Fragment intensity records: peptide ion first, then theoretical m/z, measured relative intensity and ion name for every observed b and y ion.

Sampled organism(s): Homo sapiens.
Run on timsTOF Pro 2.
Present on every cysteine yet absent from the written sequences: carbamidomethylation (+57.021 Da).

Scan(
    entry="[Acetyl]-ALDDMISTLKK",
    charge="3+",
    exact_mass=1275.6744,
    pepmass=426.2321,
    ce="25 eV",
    mz=np.array([275.208,388.292,410.752,457.193,468.265,489.340,525.779,576.372,582.321,689.456,820.496,935.523,1050.550]),
    intensity=np.array([321,484,413,304,277,318,611,1000,337,234,168,595,155]),
    label=["y2","y3","y7^2","b4","y8^2","y4","y9^2","y5","y10^2","y6","y7","y8","y9"]
)

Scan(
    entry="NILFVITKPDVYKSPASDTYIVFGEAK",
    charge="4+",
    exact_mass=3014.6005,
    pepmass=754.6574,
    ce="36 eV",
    mz=np.array([218.150,228.134,341.218,347.193,382.221,404.214,488.287,551.282,587.355,615.306,650.351,699.351,700.439,702.400,763.435,766.448,801.487,888.446,894.009,926.498,929.582,937.525,995.038,1027.546,1044.020,1045.562,1127.094,1142.573,1158.592,1183.636,1215.134,1229.605,1397.695,1484.727]),
    intensity=np.array([228,357,399,60,293,173,106,242,150,97,1000,228,191,214,187,69,115,115,163,154,18,187,140,170,180,177,196,141,80,156,191,53,111,101]),
    label=["y2","b2","b3","y3","y7^2","y4","b4","y5","b5","y11^2","y6","y13^2","b6","b12^2","y7","b13^2","b7","y16^2","b16^2","y8","b8","b17^2","b18^2","y9","y19^2","b19^2","b20^2","y10","y21^2","b21^2","y22^2","y11","y13","y14"]
)

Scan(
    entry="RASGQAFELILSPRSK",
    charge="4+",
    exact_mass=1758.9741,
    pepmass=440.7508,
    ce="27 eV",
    mz=np.array([315.178,457.295,487.299,500.258,571.295,574.331,687.415,800.499,1042.625]),
    intensity=np.array([403,735,454,490,638,1000,265,577,357]),
    label=["b3","y8^2","y4","b5","b6","y5","y6","y7","y9"]
)

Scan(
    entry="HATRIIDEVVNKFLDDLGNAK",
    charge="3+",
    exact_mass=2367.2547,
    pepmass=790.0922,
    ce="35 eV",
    mz=np.array([346.714,404.227,466.252,468.749,502.298,518.283,567.817,579.336,617.325,617.825,624.838,667.359,688.886,732.352,762.420,807.447,845.436,876.476,895.470,933.989,936.490,990.531,992.505,1035.558,1111.582,1116.105,1120.600,1134.627,1234.643,1248.670]),
    intensity=np.array([769,694,394,1000,438,606,806,494,538,825,506,956,725,669,719,706,644,544,675,600,469,581,544,506,319,769,356,650,156,356]),
    label=["b6^2","b7^2","b4","b8^2","y5","b9^2","b10^2","b5","y6","y11^2","b11^2","y12^2","b12^2","y7","b13^2","b7","y8","b15^2","y16^2","b16^2","b8","b17^2","y9","b9","b20^2","y20^2","y10","b10","y11","b11"]
)

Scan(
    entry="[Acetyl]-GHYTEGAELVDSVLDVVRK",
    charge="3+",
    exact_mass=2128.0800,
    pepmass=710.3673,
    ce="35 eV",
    mz=np.array([237.098,365.235,400.162,402.282,414.769,444.180,458.285,500.722,501.209,501.351,515.798,550.256,565.332,616.378,630.252,686.396,687.273,700.820,729.462,750.425,757.362,758.310,814.946,828.530,865.470,887.353,915.562,947.002,1000.437,1030.589,1099.505,1129.658,1214.532,1242.742,1301.564,1371.784]),
    intensity=np.array([406,583,606,471,390,672,560,741,544,664,456,355,444,355,371,529,212,367,494,463,39,232,332,548,467,1000,347,506,382,583,282,413,297,108,212,235]),
    label=["b2","y6^2","b3","y3","y7^2","b8^2","y8^2","b9^2","b4","y4","y9^2","b10^2","y10^2","y5","b5","y12^2","b6","b13^2","y6","y14^2","b14^2","b7","y15^2","y7","y16^2","b8","y8","y17^2","b9","y9","b10","y10","b11","y11","b12","y12"]
)